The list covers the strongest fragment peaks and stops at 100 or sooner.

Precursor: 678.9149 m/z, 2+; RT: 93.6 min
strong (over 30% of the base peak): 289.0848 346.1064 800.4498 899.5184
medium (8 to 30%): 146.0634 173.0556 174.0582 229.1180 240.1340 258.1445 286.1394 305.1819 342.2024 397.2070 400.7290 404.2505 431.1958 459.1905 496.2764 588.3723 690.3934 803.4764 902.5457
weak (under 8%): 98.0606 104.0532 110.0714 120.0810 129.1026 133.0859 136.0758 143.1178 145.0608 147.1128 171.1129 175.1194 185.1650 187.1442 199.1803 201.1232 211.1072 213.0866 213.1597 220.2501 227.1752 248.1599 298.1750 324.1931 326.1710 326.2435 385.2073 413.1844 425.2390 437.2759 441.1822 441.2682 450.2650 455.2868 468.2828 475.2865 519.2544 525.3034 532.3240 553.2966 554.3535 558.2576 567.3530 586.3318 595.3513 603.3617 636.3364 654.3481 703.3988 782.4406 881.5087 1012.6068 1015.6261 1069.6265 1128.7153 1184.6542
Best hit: EVILVLSAPFLR
How sure: probable, 90%
PTMs: none
Elemental formula: C65H109N15O16
Calculated mass: 1355.8177 Da
Share of listed intensity explained: 13%
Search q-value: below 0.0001
Protein: TBC1 domain family member 4 (TBC1D4, O60343)
Measured neutral mass: 1355.815 Da
Order not shown by the fragments: E1-V2, P9-F10
Fragment ions: 120.0810 (immonium F) | 175.1194 (y1) | 201.1232 (a2) | 211.1072 (b2-H2O) | 229.1180 (b2) | 324.1931 (b3-H2O) | 342.2024 (b3) | 437.2759 (b4-H2O) | 455.2868 (b4) | 532.3240 (y4) | 554.3535 (b5) | 586.3318 (y5-NH3) | 603.3617 (y5) | 690.3934 (y6) | 803.4764 (y7) | 902.5457 (y8) | 1015.6261 (y9) | 1069.6265 (b10) | 1128.7153 (y10)

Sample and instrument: Sample source (organism): Homo sapiens. Protein digestion was performed with trypsin. Fragment spectra were generated by HCD and measured on Q Exactive HF-X.